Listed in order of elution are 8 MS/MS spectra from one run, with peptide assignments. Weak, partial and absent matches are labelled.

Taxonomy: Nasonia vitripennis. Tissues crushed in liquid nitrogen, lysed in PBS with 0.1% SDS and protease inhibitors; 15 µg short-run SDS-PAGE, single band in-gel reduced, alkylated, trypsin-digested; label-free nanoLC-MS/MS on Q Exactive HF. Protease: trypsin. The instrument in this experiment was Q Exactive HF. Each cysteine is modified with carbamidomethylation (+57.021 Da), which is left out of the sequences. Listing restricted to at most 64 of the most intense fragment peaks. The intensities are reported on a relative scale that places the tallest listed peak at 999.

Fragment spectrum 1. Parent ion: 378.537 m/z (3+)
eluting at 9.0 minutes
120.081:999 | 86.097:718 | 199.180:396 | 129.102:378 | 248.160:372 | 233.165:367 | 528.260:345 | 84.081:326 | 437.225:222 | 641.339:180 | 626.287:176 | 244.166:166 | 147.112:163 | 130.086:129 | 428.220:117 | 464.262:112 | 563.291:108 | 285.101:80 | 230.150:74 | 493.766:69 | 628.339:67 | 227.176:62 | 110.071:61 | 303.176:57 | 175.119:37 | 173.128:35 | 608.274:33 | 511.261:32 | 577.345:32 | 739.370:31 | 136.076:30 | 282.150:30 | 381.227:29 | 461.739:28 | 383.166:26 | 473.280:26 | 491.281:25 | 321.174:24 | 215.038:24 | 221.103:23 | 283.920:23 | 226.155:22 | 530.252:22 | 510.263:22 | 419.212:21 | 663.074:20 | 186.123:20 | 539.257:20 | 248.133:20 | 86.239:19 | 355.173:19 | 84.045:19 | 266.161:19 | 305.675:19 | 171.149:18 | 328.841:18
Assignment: FLSGTHKDTK
Probability: 99%
Other candidates: none close
Order not fixed by the main ion series: S3-T5, K7-D8
Peak labels: {"immonium K-NH3": 84.081, "immonium L/I": 86.097, "immonium H": 110.071, "immonium F": 120.081, "y1-H2O": 129.102, "y1-NH3": 130.086, "y1": 147.112, "y2-H2O": 230.150, "a2": 233.165, "y2": 248.160, "internal HK": 266.161, "internal SGTH": 383.166, "y8-H2O(2+)": 428.220, "y8(2+)": 437.225, "y4": 491.281, "y9(2+)": 493.766, "y5": 628.339}

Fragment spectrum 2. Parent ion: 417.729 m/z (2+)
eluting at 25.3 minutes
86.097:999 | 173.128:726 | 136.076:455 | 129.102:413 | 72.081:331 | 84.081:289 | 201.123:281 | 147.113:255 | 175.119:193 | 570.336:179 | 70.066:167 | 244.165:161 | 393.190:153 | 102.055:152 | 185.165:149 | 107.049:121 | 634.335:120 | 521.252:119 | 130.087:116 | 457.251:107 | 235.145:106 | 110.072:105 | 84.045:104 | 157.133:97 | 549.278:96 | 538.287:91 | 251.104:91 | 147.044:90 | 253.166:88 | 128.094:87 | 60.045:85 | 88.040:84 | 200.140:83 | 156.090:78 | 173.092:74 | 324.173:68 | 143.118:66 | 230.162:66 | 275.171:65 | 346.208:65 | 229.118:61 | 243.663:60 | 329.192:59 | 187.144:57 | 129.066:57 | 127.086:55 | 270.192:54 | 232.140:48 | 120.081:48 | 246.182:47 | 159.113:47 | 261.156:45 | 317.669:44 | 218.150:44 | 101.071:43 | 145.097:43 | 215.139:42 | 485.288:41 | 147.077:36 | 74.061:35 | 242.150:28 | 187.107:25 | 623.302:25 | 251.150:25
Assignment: SILQAM[Oxidation]R
Probability: 90%
Other candidates: none close
Order not fixed by the main ion series: S1-I2, A5-M6
Peak labels: {"a1": 60.045, "immonium Q-NH3": 84.045, "immonium L/I": 86.097, "immonium Q": 101.071, "a2": 173.128, "y1": 175.119, "b2": 201.123, "y5(2+)": 317.669, "y3-CH4SO": 329.192, "y3": 393.190, "y4-CH4SO": 457.251, "y4": 521.252, "y5-CH4SO": 570.336, "y5": 634.335}

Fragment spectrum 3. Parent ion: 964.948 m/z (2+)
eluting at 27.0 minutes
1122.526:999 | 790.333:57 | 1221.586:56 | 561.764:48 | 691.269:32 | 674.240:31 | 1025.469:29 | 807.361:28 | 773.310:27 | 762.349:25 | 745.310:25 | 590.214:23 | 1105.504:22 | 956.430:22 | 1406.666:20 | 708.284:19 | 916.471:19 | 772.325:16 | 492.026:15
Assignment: TSGNYNAVPPPNENANNR
Probability: 60%
Other candidates: none close
Peak labels: {"y10(2+)": 561.764, "b7-NH3": 691.269, "b7": 708.284, "b8-NH3": 790.333, "b8": 807.361, "parent-NH3(2+)": 956.430, "y9": 1025.469, "y10": 1122.526, "y11": 1221.586, "y13": 1406.666}

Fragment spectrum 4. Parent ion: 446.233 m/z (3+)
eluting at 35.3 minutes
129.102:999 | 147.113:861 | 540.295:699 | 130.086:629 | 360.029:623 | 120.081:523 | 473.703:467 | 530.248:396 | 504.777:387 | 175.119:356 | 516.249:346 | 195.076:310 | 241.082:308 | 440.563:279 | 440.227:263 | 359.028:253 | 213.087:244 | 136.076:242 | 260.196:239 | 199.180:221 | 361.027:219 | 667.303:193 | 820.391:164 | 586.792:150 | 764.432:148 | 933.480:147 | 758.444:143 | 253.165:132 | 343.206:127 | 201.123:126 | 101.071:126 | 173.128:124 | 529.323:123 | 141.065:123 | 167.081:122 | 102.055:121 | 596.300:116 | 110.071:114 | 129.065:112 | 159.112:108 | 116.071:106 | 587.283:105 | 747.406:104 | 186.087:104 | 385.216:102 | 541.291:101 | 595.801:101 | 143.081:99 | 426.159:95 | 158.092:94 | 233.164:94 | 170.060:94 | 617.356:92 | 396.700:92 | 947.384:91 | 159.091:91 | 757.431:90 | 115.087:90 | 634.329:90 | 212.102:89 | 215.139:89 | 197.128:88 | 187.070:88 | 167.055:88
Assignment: QEADSYRNILK
Probability: 90%
Other candidates: none close
Order not fixed by the main ion series: Q1-E2, D4-I9
Peak labels: {"a1": 101.071, "immonium E": 102.055, "y1-H2O": 129.102, "y1-NH3": 130.086, "immonium Y": 136.076, "y1": 147.113, "internal AD": 187.070, "b2-NH3": 241.082, "y2": 260.196, "b4-H2O": 426.159, "parent-H2O(3+)": 440.227, "parent-H2O(3+) isotope": 440.563, "b8-H2O(2+)": 473.703, "y8(2+)": 504.777, "b9-H2O(2+)": 530.248, "y9(2+)": 540.295, "b10-H2O(2+)": 586.792, "b10-NH3(2+)": 587.283, "y10-NH3(2+)": 596.300, "b8-NH3": 947.384}

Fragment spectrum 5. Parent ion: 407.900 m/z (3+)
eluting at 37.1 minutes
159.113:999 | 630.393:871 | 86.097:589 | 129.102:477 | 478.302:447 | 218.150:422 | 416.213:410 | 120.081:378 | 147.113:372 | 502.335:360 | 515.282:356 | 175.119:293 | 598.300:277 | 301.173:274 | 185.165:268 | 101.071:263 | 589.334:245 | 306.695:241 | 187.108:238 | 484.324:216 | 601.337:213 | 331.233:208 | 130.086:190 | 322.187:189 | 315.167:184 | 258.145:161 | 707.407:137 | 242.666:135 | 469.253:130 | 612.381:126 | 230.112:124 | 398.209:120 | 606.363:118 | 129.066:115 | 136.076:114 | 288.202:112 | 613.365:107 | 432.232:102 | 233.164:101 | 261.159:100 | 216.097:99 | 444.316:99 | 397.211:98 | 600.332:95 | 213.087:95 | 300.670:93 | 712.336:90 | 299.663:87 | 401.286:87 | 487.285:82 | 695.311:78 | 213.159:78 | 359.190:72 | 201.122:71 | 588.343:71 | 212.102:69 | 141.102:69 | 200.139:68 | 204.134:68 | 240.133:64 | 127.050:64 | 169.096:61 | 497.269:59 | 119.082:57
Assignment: KETGVTQFLAK
Probability: 99%
Other candidates: none close
Order not fixed by the main ion series: K1-E2
Peak labels: {"immonium L/I": 86.097, "immonium Q": 101.071, "immonium F": 120.081, "y1-H2O": 129.102, "y1-NH3": 130.086, "y1": 147.113, "y2-H2O": 200.139, "y2-NH3": 201.122, "y2": 218.150, "b2-H2O": 240.133, "b2": 258.145, "b6-H2O(2+)": 299.663, "y9(3+)": 322.187, "y3": 331.233, "b3": 359.190, "b4": 416.213, "y4": 478.302, "a5": 487.285, "b5-H2O": 497.269, "b5": 515.282, "y5-NH3": 589.334, "y5": 606.363, "y6": 707.407}
Further peaks fit a co-eluting peptide: SVQTLLR/2 at m/z 408.75, with y1 175.119, b2 187.108, y2 288.202, b3 315.167, y3 401.286, y4 502.335, y5 630.393

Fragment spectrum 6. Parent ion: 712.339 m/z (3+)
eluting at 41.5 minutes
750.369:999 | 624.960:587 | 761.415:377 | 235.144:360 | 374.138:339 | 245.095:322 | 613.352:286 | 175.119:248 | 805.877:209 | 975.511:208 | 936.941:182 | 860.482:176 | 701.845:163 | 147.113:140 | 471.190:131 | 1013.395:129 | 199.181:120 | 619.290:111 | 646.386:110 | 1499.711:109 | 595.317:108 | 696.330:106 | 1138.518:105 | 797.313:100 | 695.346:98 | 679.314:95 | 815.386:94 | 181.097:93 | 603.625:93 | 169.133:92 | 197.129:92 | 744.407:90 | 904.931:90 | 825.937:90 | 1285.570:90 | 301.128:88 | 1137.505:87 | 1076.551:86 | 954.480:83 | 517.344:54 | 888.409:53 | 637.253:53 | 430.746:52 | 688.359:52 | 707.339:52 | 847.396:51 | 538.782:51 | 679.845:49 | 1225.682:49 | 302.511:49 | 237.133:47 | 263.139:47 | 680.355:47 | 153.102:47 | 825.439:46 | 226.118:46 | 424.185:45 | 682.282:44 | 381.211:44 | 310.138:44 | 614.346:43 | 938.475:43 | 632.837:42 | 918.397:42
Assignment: VYPM[Oxidation]EPPNDTDVDETIKR
Probability: 99%
Other candidates: none close
Order not fixed by the main ion series: M4-E5, P7-D9, T15-K17
Peak labels: {"y1": 175.119, "a2": 235.144, "internal PM[Oxidation]": 245.095, "b2": 263.139, "internal PM[Oxidation]E": 374.138, "y6(2+)": 381.211, "internal PPND": 424.185, "y7(2+)": 430.746, "internal PM[Oxidation]EP": 471.190, "y4": 517.344, "y9(2+)": 538.782, "y16(3+)": 624.960, "y5": 646.386, "y17(3+)": 679.314, "internal PM[Oxidation]EPPN": 682.282, "y12(2+)": 701.845, "y13(2+)": 750.369, "y6": 761.415, "y7": 860.482, "y15(2+)": 888.409, "y16-CH4SO(2+)": 904.931, "y16(2+)": 936.941, "y8": 975.511, "y9": 1076.551}

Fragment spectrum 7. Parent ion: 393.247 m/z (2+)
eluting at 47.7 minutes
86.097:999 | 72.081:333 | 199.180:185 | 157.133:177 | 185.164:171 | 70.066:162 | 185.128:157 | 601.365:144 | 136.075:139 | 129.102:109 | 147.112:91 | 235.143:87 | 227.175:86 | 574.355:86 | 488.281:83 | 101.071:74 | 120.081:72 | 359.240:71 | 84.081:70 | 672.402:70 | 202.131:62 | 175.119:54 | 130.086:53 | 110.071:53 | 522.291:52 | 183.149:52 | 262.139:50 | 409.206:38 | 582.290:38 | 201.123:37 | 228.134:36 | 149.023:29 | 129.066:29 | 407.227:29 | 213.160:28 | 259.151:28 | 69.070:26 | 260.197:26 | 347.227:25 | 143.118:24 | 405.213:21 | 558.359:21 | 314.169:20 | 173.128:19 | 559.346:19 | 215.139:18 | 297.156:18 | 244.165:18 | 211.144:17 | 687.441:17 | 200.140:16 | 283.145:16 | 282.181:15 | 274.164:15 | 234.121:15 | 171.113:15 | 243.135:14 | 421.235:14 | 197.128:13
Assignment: IALEALR
Probability: 95%
Other candidates: none close
Order not fixed by the main ion series: A5-L6
Peak labels: {"immonium L/I": 86.097, "a2": 157.133, "y1": 175.119, "b2": 185.128, "internal ALE": 314.169, "y3": 359.240, "y4": 488.281, "y5": 601.365, "y6": 672.402}

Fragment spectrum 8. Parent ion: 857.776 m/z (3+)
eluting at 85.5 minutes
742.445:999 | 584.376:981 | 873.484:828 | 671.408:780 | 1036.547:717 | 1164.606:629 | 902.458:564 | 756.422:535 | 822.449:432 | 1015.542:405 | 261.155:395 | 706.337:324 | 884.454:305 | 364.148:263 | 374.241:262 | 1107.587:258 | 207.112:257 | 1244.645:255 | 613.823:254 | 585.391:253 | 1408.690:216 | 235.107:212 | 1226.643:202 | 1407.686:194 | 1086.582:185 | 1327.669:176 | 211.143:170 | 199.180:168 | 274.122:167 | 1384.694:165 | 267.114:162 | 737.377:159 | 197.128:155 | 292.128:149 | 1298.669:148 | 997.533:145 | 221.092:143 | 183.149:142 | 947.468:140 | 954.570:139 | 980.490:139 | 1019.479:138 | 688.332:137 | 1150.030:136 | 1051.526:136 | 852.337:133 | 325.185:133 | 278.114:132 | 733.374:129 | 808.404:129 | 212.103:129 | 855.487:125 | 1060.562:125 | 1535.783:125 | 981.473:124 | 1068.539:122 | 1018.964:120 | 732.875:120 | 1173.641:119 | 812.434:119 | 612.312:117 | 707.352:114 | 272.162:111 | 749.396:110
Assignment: LGTAFTDPVIATGYGAYMASPLLNK
Probability: 99%
Other candidates: none close
Order not fixed by the main ion series: L1-T3, A4-D7, P8-V9, P21-L22, N24-K25
Peak labels: {"internal PL-CO": 183.149, "internal PV": 197.128, "internal AY-CO": 207.112, "internal PL": 211.143, "internal GY": 221.092, "internal AY": 235.107, "y2": 261.155, "b3": 272.162, "internal GYG": 278.114, "internal YGA": 292.128, "b4-H2O": 325.185, "internal FTD": 364.148, "y3": 374.241, "y5": 584.376, "y6": 671.408, "b7-H2O": 688.332, "b7": 706.337, "y7": 742.445, "y8": 873.484, "b9-H2O": 884.454, "b9": 902.458, "b10-H2O": 997.533, "b10": 1015.542, "y9": 1036.547, "b11": 1086.582, "y10": 1107.587, "y11": 1164.606, "b13-H2O": 1226.643, "b13": 1244.645, "y12": 1327.669, "y13": 1384.694, "b16": 1535.783}